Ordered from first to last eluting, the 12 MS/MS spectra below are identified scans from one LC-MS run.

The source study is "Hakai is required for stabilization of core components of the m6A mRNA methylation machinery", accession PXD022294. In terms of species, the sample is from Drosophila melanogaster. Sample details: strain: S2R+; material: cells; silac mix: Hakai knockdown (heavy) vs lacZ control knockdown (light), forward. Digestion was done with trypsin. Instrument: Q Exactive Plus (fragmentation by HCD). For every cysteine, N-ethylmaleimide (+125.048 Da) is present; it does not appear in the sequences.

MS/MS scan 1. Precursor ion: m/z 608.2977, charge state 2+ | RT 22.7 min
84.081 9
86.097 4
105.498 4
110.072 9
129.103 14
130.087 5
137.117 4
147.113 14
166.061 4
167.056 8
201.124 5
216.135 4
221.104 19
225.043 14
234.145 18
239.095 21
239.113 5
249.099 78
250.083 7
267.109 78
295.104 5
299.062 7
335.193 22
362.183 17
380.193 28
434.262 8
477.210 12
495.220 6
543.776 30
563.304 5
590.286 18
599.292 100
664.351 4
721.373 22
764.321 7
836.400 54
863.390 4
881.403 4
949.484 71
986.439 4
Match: EHLDGTEVTSK [99%]
Identified fragments: y1 at 147.113; y2 at 234.145; y3 at 335.193; y4 at 434.262; y5 at 563.304; y6 at 664.351; y7 at 721.373; y8 at 836.400; y9 at 949.484; y10^2+ at 543.776; b2 at 267.109; b3 at 380.193; b4 at 495.220; b8 at 881.403; y1-18 at 129.103; y1-17 at 130.087; y2-18 at 216.135; b2-18 at 249.099; b3-18 at 362.183; b4-18 at 477.210; b7-18 at 764.321; b8-18 at 863.390; a2 at 239.113; p-18^2+ at 599.292; int. VT at 201.124; imm(K-17) at 84.081; imm(L/I) at 86.097; imm(H) at 110.072

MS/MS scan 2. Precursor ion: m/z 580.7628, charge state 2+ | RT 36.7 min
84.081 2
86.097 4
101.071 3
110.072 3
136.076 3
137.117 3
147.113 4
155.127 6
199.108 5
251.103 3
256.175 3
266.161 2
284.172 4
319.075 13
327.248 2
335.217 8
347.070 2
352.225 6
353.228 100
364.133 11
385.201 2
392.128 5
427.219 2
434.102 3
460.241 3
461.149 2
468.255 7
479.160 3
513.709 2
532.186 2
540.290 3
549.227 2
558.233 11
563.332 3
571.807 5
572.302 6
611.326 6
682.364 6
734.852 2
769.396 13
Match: CYSAAQQHK [99%]
Identified fragments: y1 at 147.113; y2 at 284.172; y4 at 540.290; y5 at 611.326; y6 at 682.364; y7 at 769.396; y7^2+ at 385.201; b2 at 392.128; b3 at 479.160; y2-18 at 266.161; b3-18 at 461.149; b4-18 at 532.186; a2 at 364.133; imm(K-17) at 84.081; imm(Q) at 101.071; imm(H) at 110.072; imm(Y) at 136.076

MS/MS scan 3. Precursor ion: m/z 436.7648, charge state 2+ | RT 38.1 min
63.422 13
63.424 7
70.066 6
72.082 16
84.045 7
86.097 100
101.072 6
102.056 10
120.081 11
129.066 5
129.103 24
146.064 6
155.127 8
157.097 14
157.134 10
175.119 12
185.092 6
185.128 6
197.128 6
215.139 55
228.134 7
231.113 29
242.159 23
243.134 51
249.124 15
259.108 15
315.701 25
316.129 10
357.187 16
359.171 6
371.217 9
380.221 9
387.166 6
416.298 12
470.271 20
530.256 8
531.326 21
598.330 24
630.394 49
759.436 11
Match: LEVDIKR [99%]
Identified fragments: y1 at 175.119; y3 at 416.298; y4 at 531.326; y5 at 630.394; y5^2+ at 315.701; y6 at 759.436; y6^2+ at 380.221; b2 at 243.134; y6-18^2+ at 371.217; a2 at 215.139; imm(V) at 72.082; imm(E-18) at 84.045; imm(L/I) at 86.097; imm(E) at 102.056

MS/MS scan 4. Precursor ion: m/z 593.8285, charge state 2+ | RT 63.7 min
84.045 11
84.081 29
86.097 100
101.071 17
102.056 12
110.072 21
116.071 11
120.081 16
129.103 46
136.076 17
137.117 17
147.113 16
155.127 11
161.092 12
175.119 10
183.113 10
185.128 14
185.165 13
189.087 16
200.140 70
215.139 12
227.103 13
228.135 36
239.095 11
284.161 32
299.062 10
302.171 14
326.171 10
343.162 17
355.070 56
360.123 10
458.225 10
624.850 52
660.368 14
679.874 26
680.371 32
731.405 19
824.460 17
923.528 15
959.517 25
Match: NIDLAASVQQK [99%]
Identified fragments: y1 at 147.113; y6 at 660.368; y7 at 731.405; y9 at 959.517; b2 at 228.135; b3 at 343.162; y1-18 at 129.103; a2 at 200.140; imm(Q-17) at 84.045; imm(K-17) at 84.081; imm(L/I) at 86.097; imm(Q) at 101.071

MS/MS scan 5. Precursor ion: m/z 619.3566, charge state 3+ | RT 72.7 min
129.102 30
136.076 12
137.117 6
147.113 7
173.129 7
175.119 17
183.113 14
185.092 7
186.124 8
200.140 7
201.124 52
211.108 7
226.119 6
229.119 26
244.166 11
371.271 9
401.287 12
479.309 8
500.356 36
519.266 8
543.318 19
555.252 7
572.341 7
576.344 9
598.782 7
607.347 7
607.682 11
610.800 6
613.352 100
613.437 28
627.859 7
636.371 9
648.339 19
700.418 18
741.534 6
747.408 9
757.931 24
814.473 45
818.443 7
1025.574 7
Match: EVLDKQGETDKIVLIR [99%]
Identified fragments: y1 at 175.119; y3 at 401.287; y4 at 500.356; y5 at 613.437; y6 at 741.534; y6^2+ at 371.271; y8^2+ at 479.309; y10^2+ at 572.341; y11^2+ at 636.371; y12^2+ at 700.418; y13^2+ at 757.931; y14^2+ at 814.473; y14^3+ at 543.318; y15^3+ at 576.344; b2 at 229.119; y11-17^2+ at 627.859; b2-18 at 211.108; a2 at 201.124; p-18^3+ at 613.352

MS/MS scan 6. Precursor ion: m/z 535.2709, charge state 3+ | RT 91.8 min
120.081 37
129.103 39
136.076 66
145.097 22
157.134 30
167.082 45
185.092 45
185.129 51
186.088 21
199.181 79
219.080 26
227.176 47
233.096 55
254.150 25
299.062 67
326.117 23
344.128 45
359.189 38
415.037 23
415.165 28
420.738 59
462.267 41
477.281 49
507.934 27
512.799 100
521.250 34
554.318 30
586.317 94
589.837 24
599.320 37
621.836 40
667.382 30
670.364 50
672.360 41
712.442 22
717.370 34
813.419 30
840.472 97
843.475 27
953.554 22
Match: EMTAM[+15.9949]ALGLAHSLSR [99%]
Identified fragments: y4 at 462.267; y6 at 670.364; y8 at 840.472; y8^2+ at 420.738; y9 at 953.554; y9^2+ at 477.281; y10^2+ at 512.799; y11^2+ at 586.317; y12^2+ at 621.836; y13^2+ at 672.360; y11-64^2+ at 554.318; y12-64^2+ at 589.837; b3-18 at 344.128; b4-18 at 415.165; a2 at 233.096; int. AL-28 at 157.134; int. AL at 185.129; int. AM[+15.9949] at 219.080

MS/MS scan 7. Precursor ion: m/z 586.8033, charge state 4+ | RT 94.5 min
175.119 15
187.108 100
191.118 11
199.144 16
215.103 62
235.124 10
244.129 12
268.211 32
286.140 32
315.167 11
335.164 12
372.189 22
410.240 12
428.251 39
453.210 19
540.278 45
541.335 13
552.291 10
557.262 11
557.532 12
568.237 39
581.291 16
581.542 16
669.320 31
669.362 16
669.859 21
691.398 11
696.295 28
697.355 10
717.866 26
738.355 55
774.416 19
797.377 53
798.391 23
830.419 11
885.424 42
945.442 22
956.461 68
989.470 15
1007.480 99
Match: KGDAPAEQIADKIPLTQDYDR [99%]
Identified fragments: y1 at 175.119; y3 at 453.210; y4 at 568.237; y5 at 696.295; y8 at 1007.480; y12^2+ at 717.866; b4 at 372.189; b5^2+ at 235.124; b6 at 540.278; b7 at 669.320; b7^2+ at 335.164; b8 at 797.377; b13^2+ at 669.362; y8-18 at 989.470; int. DK at 244.129; int. ADK at 315.167; int. IADK at 428.251; b13^2+ isotope at 669.859

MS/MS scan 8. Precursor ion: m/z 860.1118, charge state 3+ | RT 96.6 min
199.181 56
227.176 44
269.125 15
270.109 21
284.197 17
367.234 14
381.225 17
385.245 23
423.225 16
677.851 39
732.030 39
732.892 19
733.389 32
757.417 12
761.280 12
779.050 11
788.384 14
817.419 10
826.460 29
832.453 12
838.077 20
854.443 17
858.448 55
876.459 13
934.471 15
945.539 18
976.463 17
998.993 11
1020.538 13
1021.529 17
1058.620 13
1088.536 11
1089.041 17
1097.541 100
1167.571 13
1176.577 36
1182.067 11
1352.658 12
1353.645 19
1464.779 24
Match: LLGTPTEDTWPGVTHFPGYKPHK [90%]
Identified fragments: y3 at 381.225; y7 at 826.460; y13 at 1464.779; y13^2+ at 732.892; y15^2+ at 876.459; y19^2+ at 1097.541; y21^2+ at 1176.577; b2 at 227.176; b3 at 284.197; b4 at 385.245; y14-17^2+ at 817.419; y19-18^2+ at 1088.536; y21-18^2+ at 1167.571; b4-18 at 367.234; a2 at 199.181; y13^2+ isotope at 733.389; y19-18^2+ isotope at 1089.041

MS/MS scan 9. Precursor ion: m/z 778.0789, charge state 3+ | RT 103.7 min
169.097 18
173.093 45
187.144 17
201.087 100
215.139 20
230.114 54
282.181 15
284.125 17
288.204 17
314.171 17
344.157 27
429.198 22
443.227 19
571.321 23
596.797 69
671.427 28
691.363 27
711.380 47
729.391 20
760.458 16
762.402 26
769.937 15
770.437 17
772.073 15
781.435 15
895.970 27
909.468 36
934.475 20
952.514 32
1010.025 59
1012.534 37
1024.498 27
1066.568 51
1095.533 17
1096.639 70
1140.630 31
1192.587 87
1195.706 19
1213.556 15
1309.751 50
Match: AELDLNDKLKPADFATLNTDK [90%]
Identified fragments: y6 at 691.363; y7 at 762.402; y8 at 909.468; y9 at 1024.498; y10 at 1095.533; y11 at 1192.587; y11^2+ at 596.797; y14^2+ at 781.435; y16^2+ at 895.970; y17^2+ at 952.514; y18^2+ at 1010.025; y19^2+ at 1066.568; y19^3+ at 711.380; b2 at 201.087; b3 at 314.171; b4 at 429.198; b9 at 1012.534; b10 at 1140.630; y4-18^2+ at 230.114; a2 at 173.093; p-18^3+ at 772.073; int. PA at 169.097; int. TL-28 at 187.144; int. TL at 215.139; int. PAD at 284.125

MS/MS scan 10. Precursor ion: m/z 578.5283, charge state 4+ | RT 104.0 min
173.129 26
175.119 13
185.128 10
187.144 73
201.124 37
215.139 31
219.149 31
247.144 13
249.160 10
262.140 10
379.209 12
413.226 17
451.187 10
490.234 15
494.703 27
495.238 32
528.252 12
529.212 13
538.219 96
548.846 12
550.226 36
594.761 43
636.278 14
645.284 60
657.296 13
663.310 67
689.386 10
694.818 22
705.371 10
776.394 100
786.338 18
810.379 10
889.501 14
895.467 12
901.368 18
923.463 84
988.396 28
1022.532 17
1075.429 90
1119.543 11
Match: YRDDILFVTISSDEEDHTR [99%]
Identified fragments: y1 at 175.119; y3 at 413.226; y4 at 528.252; y5 at 657.296; y6 at 786.338; y7 at 901.368; y7^2+ at 451.187; y8 at 988.396; y8^2+ at 494.703; y9 at 1075.429; y9^2+ at 538.219; y10^2+ at 594.761; y11^2+ at 645.284; y12^2+ at 694.818; b4 at 550.226; b5 at 663.310; b6 at 776.394; b7 at 923.463; b8 at 1022.532; y9-18^2+ at 529.212; y11-18^2+ at 636.278; a7 at 895.467; int. VT-28 at 173.129; int. TI-28 at 187.144; int. VT at 201.124; int. TI at 215.139; int. FV-28 at 219.149; int. FV at 247.144

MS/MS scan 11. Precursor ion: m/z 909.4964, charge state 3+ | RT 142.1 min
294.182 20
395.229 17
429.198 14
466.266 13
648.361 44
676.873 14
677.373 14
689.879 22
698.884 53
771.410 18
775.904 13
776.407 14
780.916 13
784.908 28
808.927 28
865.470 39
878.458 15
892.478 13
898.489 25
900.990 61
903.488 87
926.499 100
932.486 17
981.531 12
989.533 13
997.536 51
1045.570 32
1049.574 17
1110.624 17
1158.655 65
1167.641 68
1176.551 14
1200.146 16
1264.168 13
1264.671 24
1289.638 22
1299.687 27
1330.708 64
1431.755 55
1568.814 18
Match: KAETQNFLLLHTYGLAPSLYATFK [99%]
Identified fragments: y2 at 294.182; y3 at 395.229; y4 at 466.266; y8 at 926.499; y9 at 997.536; y10 at 1110.624; y11 at 1167.641; y12 at 1330.708; y13 at 1431.755; y14 at 1568.814; y14^2+ at 784.908; y22^2+ at 1264.168; y23^2+ at 1299.687; b8 at 932.486; b9 at 1045.570; b10 at 1158.655; b11^2+ at 648.361; b12^2+ at 698.884; b14^2+ at 808.927; b15^2+ at 865.470; b16^2+ at 900.990; b19^2+ at 1049.574; y14-18^2+ at 775.904; b12-18^2+ at 689.879; b13-18^2+ at 771.410; b16-17^2+ at 892.478; p-18^3+ at 903.488; y14-18^2+ isotope at 776.407; y22^2+ isotope at 1264.671

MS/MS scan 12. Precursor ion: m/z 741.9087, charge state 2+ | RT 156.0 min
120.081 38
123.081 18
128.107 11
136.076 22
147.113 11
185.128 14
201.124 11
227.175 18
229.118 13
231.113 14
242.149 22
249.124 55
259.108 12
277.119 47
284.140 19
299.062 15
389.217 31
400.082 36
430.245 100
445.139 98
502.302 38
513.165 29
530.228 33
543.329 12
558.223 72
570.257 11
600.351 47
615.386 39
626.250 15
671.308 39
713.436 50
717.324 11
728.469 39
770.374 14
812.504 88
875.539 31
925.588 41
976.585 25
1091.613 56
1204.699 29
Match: CTDLIVLGLPWK [99%]
Identified fragments: y1 at 147.113; y3 at 430.245; y4 at 543.329; y5 at 600.351; y6 at 713.436; y7 at 812.504; y8 at 925.588; b3 at 445.139; b4 at 558.223; b5 at 671.308; b6 at 770.374; a4 at 530.228; int. DL-28 at 201.124; int. LI at 227.175; int. DL at 229.118; int. PW at 284.140